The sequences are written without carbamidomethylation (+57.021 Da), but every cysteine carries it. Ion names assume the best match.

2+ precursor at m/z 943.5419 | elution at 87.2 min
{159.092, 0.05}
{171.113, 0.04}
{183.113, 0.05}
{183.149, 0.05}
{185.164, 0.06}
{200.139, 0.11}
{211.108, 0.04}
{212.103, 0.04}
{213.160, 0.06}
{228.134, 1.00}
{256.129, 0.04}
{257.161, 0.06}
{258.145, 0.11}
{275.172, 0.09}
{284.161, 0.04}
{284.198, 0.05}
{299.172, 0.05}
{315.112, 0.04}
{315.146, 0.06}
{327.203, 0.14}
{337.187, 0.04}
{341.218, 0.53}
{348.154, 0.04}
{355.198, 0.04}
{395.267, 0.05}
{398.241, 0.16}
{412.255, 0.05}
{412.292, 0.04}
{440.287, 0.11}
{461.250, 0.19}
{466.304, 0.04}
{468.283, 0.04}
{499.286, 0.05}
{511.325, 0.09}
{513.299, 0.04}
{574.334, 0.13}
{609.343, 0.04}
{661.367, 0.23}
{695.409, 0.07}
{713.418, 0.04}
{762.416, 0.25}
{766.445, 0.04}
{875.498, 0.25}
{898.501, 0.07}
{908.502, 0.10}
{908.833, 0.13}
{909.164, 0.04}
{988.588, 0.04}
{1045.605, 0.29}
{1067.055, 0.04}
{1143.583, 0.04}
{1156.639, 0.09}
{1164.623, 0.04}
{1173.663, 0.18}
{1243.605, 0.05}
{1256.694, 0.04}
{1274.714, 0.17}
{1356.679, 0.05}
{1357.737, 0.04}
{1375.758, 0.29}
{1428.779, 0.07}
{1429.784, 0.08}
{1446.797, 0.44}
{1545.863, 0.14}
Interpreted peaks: 275.172 is y2 +QK | 461.250 is y3 +W | 574.334 is y4 +L | 661.367 is y5 +S | 762.416 is y6 +T | 875.498 is y7 +L | 988.588 is y8 +I | 1045.605 is y9 +G | 1173.663 is y10 +Q | 1274.714 is y11 +T | 1375.758 is y12 +T | 1446.797 is y13 +A | 1545.863 is y14 +V | 228.134 is b2 +IN | 341.218 is b3 +I | 440.287 is b4 +V | 511.325 is b5 +A | 713.418 is b7 +TT | 898.501 is b9 +QG | 257.161 is y2-H2O | 258.145 is y2-NH3 | 1156.639 is y10-NH3 | 1256.694 is y11-H2O | 1357.737 is y12-H2O | 1428.779 is y13-H2O | 211.108 is b2-NH3 | 695.409 is b7-H2O | 200.139 is a2 | 412.292 is a4 | 171.113 is int(VA) | 185.164 is int(IV-CO) | 213.160 is int(IV) | 284.198 is int(IVA) | 299.172 is int(QGI) | 315.146 is int(WQ) | 327.203 is int(NIV) | 398.241 is int(NIVA) | 412.255 is int(QGIL) | 159.092 is Imm-W | 1429.784 is y13-H2O isotope
Candidates, best first:
1. INIVATTQGILTSLWQK, probability 99%
Mods: none
Molecular formula: C86H144N22O25
Theoretical neutral mass: 1885.0673 Da
Precursor error: +1.0 ppm
Bond coverage: 14 of 16
Protein: GH26007p (Ostm1, Q95SH7)
Protein positions: 90-106
Taxon: Drosophila melanogaster
Order not fixed by the main ion series: I1-N2, Q16-K17

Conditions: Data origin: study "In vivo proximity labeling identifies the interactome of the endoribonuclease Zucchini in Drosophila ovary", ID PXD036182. The analysed material came from Drosophila melanogaster. Experimental condition: material: ovary; genotype: transgenic Zucchini-TurboID; treatment: bait: Zucchini-TurboID; extract: streptavidin-enriched biotinylated peptides. Peptides were produced with trypsin as the protease. For these measurements the instrument was Orbitrap Eclipse and fragmentation was done by HCD.